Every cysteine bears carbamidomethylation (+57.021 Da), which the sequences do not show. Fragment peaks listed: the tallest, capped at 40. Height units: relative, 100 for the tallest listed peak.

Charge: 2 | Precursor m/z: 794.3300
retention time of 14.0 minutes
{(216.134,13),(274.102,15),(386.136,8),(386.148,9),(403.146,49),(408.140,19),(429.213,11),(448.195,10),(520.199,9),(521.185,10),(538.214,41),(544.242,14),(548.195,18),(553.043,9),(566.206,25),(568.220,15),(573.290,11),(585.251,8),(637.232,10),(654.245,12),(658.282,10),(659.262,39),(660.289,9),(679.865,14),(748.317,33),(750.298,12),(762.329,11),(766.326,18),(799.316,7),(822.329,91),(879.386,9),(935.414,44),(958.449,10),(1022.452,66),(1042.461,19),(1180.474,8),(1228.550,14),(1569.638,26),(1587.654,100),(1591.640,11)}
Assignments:
mz,ion
544.24,y4
659.26,y5 +D
822.33,y6 +Y
935.41,y7 +L
1022.45,y8 +S
274.10,b3 +SAD
403.15,b4 +E
566.21,b5 +Y
766.33,b7 +SL
216.13,y2-18
958.45,y8-64
548.20,b5-18
748.32,b7-18
538.21,a5
762.33,prec-64^2+
1587.65,prec
408.14,int(DEY)
Peptide matches:
1. SADEYSLYDM[+15.9949]YSK: 99%
Modified residues: oxidation on M10 | Elemental formula: C69H98N14O27S | Precursor error: +0.5 ppm | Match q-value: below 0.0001

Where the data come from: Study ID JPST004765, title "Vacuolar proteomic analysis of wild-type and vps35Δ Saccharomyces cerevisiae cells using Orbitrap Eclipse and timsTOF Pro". The sample was prepared from Saccharomyces cerevisiae. The sample: strain: BY4741; material: isolated vacuoles; genotype: wild type; time: stationary phase. Digestion protease: trypsin.